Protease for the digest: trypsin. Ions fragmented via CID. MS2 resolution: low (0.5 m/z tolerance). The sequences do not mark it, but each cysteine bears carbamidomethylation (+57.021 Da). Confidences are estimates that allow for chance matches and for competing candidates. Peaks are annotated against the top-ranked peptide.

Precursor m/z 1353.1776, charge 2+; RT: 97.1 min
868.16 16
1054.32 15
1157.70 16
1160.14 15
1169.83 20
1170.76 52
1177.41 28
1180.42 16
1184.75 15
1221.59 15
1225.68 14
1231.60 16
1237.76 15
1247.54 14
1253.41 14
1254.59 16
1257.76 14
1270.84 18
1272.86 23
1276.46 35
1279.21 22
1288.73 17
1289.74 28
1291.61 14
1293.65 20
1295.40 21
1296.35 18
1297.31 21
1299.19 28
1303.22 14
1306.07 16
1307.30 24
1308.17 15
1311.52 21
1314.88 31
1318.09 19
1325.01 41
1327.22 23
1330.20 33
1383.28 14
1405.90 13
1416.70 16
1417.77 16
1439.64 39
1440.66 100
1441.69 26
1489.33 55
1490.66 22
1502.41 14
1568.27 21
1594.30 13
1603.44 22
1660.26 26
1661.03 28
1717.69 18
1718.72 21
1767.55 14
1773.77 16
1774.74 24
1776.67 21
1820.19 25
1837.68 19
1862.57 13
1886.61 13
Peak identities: no assignments
Top hit: no confident match
Measured neutral mass: 2704.341 Da